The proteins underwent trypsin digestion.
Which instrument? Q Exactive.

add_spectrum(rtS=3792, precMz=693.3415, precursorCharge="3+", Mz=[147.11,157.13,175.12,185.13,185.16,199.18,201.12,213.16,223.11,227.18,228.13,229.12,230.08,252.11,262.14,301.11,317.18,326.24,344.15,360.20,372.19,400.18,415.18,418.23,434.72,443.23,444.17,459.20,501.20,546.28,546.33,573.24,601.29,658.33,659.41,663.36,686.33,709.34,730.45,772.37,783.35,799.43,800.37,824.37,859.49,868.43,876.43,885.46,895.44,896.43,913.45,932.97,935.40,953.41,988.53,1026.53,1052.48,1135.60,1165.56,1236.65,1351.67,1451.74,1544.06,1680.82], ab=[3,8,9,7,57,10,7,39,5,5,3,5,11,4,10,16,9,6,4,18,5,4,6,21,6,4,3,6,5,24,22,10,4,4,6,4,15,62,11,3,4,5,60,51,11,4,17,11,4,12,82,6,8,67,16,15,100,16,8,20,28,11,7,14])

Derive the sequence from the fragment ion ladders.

Precursor neutral mass is 2077.003 Da (m/z 693.3415, charge state 3+).

The y series goes from the C-terminus, and its starting value is water plus a proton (19.018):
y1 175.12: +156.10 = R
y3 360.20: +185.08 = a gap that fits A + N, or G + Q (order open)
y4 546.28: +186.08 = W
y5 709.34: +163.06 = Y
y6 824.37: +115.03 = D
y7 953.41: +129.04 = E
y8 1052.48: +99.07 = V
y9 1165.56: +113.08 = L/I
From the end of the y ladder to the whole peptide (MH+): 912.45 = a gap of unknown composition

b ladder, read from the N-terminal end, beginning with a proton (1.007):
b? 459.20: +458.19 = a gap of unknown composition
b? 573.24: +114.04 = N
b? 686.33: +113.09 = L/I
b? 800.37: +114.04 = N
b? 913.45: +113.08 = L/I
b? 1026.53: +113.08 = L/I

Reading, N- to C-terminus: [gap 458.19]NLNLLVEDYW[gap 185.08]R (unresolved stretches are given as masses). Read L as L or I.

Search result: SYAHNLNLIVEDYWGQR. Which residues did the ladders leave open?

SYAH accounts for the 458.19 gap (calc. 458.191).
GQ accounts for the 185.08 gap (calc. 185.080).
Its calculated mass is 2077.002 Da, and the precursor gives 2077.003.

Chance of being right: 99%
Peak labels: 175.12 [y1] | 185.16 [IV-CO internal] | 199.18 [LI-CO internal] | 201.12 [VE-CO internal] | 213.16 [IV internal] | 223.11 [a2] | 227.18 [LI internal] | 228.13 [NL internal] | 229.12 [VE internal] | 252.11 [HN internal] | 326.24 [LIV internal] | 344.15 [VED internal] | 360.20 [y3] | 459.20 [b4] | 546.28 [y4] | 573.24 [b5] | 658.33 [a6] | 686.33 [b6] | 709.34 [y5] | 772.37 [a7] | 783.35 [b7-NH3] | 800.37 [b7] | 824.37 [y6] | 885.46 [a8] | 895.44 [b8-H2O] | 896.43 [b8-NH3] | 913.45 [b8] | 935.40 [y7-H2O] | 953.41 [y7] | 1026.53 [b9] | 1052.48 [y8] | 1165.56 [y9] | 1236.65 [b11-H2O] | 1351.67 [b12-H2O]